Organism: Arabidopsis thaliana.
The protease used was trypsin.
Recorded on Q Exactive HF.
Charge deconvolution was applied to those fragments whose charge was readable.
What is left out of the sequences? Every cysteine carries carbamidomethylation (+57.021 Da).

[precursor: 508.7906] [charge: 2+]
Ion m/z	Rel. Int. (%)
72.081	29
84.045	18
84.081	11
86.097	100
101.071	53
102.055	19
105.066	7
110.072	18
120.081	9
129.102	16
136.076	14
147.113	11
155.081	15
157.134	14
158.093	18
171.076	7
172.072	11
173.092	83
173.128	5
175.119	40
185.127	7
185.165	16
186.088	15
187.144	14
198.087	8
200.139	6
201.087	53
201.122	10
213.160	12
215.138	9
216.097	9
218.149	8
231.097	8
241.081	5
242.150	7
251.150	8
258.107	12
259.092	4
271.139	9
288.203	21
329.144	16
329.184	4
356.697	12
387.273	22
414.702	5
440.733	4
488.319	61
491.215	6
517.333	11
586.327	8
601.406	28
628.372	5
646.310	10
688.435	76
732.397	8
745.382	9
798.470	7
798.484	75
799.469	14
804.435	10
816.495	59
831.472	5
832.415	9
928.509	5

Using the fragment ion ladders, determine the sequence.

The uncharged mass of the precursor at m/z 508.7906 (2+) is 1015.567 Da.

y series, C-terminal residue first, counted from water plus a proton (19.018):
y1 175.119: +156.101 = R
y2 288.203: +113.084 = L/I
y3 387.273: +99.070 = V
y4 488.319: +101.046 = T
y5 601.406: +113.087 = L/I
y6 688.435: +87.029 = S
y7 816.495: +128.060 = Q
Interval from the last y ion to the full peptide (MH+): 200.08 = a gap consistent with A + E

b ladder (N-terminus first), start = proton (1.007):
b2 201.087: +200.080 = a gap consistent with A + E
b3 329.144: +128.057 = Q

Result: {200.080}QSLTVLR, incomplete where a mass is shown. Mass does not tell L from I, so L stands for either.

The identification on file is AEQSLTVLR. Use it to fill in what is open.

- AE: calculated 200.080, observed 200.080
Whole peptide: calculated 1015.566 Da, measured 1015.567.

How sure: 0.99
Annotation: 72.08 [imm V], 84.05 [imm E-H2O], 86.10 [imm L/I], 101.07 [imm Q], 102.06 [imm E], 158.09 [y1-NH3], 173.09 [a2], 173.13 [int. SL-CO], 175.12 [y1], 185.17 [int. VL-CO], 187.14 [int. LT-CO], 198.09 [int. QS-H2O], 201.09 [b2], 201.12 [int. SL], 213.16 [int. VL], 215.14 [int. LT], 216.10 [int. QS], 258.11 [int. EQ], 288.20 [y2], 329.14 [b3], 329.18 [int. QSL], 387.27 [y3], 488.32 [y4], 601.41 [y5], 688.44 [y6], 798.48 [y7-H2O], 799.47 [y7-NH3], 816.50 [y7], 928.51 [y8-NH3]